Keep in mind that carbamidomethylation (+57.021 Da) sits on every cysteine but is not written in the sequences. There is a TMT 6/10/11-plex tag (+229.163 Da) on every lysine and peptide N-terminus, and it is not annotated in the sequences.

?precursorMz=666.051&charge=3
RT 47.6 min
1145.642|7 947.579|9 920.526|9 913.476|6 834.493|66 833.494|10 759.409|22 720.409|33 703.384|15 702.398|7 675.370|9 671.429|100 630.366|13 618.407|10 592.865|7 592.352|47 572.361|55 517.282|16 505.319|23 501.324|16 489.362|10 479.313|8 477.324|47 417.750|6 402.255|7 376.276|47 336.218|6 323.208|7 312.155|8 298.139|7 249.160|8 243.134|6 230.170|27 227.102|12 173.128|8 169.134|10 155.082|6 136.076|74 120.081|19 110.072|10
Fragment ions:
  376.28 y1 +K
  477.32 y2 +T
  592.35 y3 +D
  720.41 y4 +Q
  833.49 y5 +L
  920.53 y6 +S
  402.26 b2 +AT
  501.32 b3 +V
  572.36 b4 +A
  671.43 b5 +V
  834.49 b6 +Y
  947.58 b7 +L
  702.40 y4-H2O
  703.38 y4-NH3
  1145.64 b9-H2O
  243.13 internal LE
  136.08 Y immonium
  230.17 whole tag
Ranked matches:
  ATVAVYLESLQDTK - 99%
Formula: C84[13C]8H152N18[15N]2O28; Backbone bonds with an ion: 12 of 13; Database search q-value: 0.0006; From protein: Apolipoprotein B-100 (APOB, P04114); Location: 2475-2488; Protein's organism: Homo sapiens; Measured neutral mass: 1995.131 Da

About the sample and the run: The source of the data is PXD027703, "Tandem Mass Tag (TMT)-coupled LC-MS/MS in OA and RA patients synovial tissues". Sample source (organism): Homo sapiens. Conditions of this sample: run type: fraction series; material: synovial tissue; mixed groups: rheumatoid arthritis pools and osteoarthritis pools; extract: high pH reversed-phase peptide fraction. The sample was digested using trypsin. Instrument: Q Exactive; fragmentation: HCD.